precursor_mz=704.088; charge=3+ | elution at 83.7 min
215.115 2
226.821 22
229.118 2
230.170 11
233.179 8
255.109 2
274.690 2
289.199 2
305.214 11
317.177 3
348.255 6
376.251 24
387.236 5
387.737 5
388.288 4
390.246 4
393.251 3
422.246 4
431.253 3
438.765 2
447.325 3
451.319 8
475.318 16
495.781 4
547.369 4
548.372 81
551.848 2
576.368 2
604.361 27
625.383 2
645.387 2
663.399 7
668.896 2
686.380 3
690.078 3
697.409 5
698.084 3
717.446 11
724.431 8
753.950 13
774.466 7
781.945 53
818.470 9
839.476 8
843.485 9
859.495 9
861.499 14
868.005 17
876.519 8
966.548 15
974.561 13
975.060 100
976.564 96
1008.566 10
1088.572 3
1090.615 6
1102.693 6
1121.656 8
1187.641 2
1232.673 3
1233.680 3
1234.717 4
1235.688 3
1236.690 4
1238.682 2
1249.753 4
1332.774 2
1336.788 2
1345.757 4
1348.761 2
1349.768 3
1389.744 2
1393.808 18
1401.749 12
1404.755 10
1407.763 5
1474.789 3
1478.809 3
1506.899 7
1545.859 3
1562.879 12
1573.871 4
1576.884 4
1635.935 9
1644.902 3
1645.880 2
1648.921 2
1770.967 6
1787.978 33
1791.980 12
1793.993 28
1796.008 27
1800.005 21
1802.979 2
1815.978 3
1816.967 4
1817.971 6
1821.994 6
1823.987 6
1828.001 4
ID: [TMTpro]-AVEIGSFLLGRDPK[TMTpro] (99%)
PTMs: a TMTpro tag on the N-terminus and a TMTpro tag on K14
Elemental formula: C84[13C]14H162N20[15N]4O26
Monoisotopic mass: 2109.2443 Da
Intensity explained: 44%
Cleavages seen: 12 of 13
Ion assignments: y1 +K[TMTpro] 451.319, y2 +P 548.372, y2 2+ 274.690, y3 +D 663.399, y5 +GR 876.519, y5 2+ 438.765, y7 +LL 1102.693, y7 2+ 551.848, y8 +F 1249.753, y8 2+ 625.383, y9 +S 1336.788, y9 2+ 668.896, y10 +G 1393.808, y10 2+ 697.409, y11 +I 1506.899, y11 2+ 753.950, y12 +E 1635.935, y12 2+ 818.470, y13 2+ +V 868.005, b1 +[TMTpro]-A 376.251, b2 +V 475.318, b3 +E 604.361, b4 +I 717.446, b5 +G 774.466, b6 +S 861.499, b7 +F 1008.566, b8 +L 1121.656, b11 2+ +LGR 724.431, b12 +D 1562.879, b12 2+ 781.945, y3-H2O 645.387, y5-NH3 859.495, b6-H2O 843.485, b12-NH3 1545.859, a1 348.255, a2 447.325, a3 576.368, precursor-H2O 3+ 698.084, int VE 229.118, intact tag 305.214

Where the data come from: Cleaved with trypsin. Tandem mass spectra were obtained on Orbitrap Fusion Lumos.